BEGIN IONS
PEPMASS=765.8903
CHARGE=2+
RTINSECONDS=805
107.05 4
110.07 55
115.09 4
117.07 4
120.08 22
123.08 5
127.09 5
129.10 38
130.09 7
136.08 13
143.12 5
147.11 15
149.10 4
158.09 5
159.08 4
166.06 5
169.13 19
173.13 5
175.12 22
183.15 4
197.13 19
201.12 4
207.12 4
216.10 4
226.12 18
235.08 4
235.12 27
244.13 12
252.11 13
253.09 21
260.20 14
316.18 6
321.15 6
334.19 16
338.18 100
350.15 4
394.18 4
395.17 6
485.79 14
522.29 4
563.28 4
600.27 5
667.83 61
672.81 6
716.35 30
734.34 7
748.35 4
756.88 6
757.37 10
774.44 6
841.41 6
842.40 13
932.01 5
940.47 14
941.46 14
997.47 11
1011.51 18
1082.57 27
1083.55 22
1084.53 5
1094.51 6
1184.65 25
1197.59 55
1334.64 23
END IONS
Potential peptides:
- VPHN[+0.9840]AAVQIFDYR: 50%
- VPHNAAVQ[+0.9840]IFDYR: 45%
Source protein: Major vault protein beta (mvpB, P54659)
Protein positions: 463-475
Annotated peaks (top candidate): immonium H (110.07); immonium F (120.08); immonium Y (136.08); y(1)-NH3 (158.09); a(2) (169.13); y(1) (175.12); b(2) (197.13); int. PH-CO (207.12); int. PH (235.12); int. HN[+0.9840] (253.09); b(3)-H2O (316.18); y(2)-NH3 (321.15); b(3) (334.19); y(2) (338.18); int. PHN[+0.9840] (350.15); int. HN[+0.9840]AA (395.17); y(4) (600.27); y(11)^2+ (667.83); y(12)^2+ (716.35); precursor-H2O^2+ (756.88); precursor-NH3^2+ (757.37); y(6) (841.41); y(7) (940.47); y(8) (1011.51); y(9) (1082.57); y(10) (1197.59); y(11) (1334.64)

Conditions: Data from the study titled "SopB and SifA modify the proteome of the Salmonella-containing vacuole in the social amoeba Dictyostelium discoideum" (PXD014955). The study covers Dictyostelium discoideum and Salmonella enterica subsp. enterica serovar Typhimurium str. 14028S. Sample conditions: fraction: gel slice 3. The peptides result from digestion with trypsin. Setup: Q Exactive, HCD.